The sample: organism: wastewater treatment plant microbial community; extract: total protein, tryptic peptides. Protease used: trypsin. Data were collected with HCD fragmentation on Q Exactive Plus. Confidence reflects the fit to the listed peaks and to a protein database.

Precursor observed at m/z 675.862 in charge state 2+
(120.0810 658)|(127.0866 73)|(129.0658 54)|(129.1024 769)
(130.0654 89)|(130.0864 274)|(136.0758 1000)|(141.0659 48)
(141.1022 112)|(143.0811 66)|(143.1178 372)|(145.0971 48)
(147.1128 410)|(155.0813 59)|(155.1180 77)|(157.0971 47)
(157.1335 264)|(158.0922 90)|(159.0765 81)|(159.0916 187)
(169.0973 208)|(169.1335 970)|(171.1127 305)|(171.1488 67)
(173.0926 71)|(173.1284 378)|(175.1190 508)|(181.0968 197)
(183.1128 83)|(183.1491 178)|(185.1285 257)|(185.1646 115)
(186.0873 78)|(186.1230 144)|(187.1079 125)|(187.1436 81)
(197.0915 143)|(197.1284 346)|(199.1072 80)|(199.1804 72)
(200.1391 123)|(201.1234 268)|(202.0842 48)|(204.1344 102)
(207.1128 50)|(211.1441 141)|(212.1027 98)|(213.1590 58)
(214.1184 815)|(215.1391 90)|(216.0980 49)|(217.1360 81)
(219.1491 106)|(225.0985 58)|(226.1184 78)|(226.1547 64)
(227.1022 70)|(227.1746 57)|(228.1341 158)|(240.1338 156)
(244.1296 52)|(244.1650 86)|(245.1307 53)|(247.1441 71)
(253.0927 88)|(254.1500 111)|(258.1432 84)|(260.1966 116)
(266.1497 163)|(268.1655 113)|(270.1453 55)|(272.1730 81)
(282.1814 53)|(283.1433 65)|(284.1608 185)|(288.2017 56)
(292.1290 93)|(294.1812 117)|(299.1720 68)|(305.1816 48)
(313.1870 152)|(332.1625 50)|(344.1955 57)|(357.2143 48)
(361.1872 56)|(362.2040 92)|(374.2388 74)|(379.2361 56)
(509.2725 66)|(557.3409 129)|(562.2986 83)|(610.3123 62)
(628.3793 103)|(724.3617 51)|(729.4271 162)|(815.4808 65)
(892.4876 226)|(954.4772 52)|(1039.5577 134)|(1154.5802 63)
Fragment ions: 147.1128 is y1 +K, 204.1344 is y2 +G, 305.1816 is y3 +T, 362.2040 is y4 +G, 509.2725 is y5 +F, 724.3617 is y7 +NT, 954.4772 is y9 +MV, 1154.5802 is y11 +SL, 197.1284 is b2 +PV, 284.1608 is b3 +S, 129.1024 is y1-H2O, 130.0864 is y1-NH3, 186.1230 is y2-H2O, 187.1079 is y2-NH3, 344.1955 is y4-H2O, 266.1497 is b3-H2O, 379.2361 is b4-H2O, 169.1335 is a2, 216.0980 is int. GTG, 332.1625 is int. SLM, 120.0810 is F immonium
Top candidate: PVSLMVNTFGTGK
Confidence: 0.90
Close rivals: none
Modified residues: none | Molecular formula: C60H99N15O18S | Calculated monoisotopic mass: 1349.7013 Da | Intensity explained: 31% | Cleavages seen: 9 of 12 | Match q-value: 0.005 | Order taken from the database: P1-V2, M5-V6, N7-T8